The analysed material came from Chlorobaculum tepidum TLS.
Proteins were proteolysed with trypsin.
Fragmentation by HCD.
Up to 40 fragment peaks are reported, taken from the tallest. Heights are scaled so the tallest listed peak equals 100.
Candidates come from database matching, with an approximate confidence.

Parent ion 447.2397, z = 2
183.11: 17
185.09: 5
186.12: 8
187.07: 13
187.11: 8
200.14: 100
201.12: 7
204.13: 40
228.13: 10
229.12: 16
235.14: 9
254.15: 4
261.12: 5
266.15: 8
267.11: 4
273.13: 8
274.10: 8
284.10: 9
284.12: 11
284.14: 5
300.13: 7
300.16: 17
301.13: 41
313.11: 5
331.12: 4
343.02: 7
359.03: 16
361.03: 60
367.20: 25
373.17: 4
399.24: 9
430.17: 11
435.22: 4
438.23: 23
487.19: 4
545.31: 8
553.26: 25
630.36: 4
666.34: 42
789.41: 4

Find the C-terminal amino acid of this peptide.
Lysine, i.e. K.

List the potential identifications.
* NILDAYGK	0.99

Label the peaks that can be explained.
204.13 → y2
367.20 → y3
438.23 → y4
553.26 → y5
666.34 → y6
228.13 → b2
186.12 → y2-18
187.11 → y2-17
200.14 → a2
187.07 → DA internal
201.12 → LD-28 internal
229.12 → LD internal
300.16 → LDA internal

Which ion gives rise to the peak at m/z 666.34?
The peak at m/z 666.34 belongs to y6, i.e. the last 6 residues (LDAYGK), charge 1+.

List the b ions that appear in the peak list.
b2.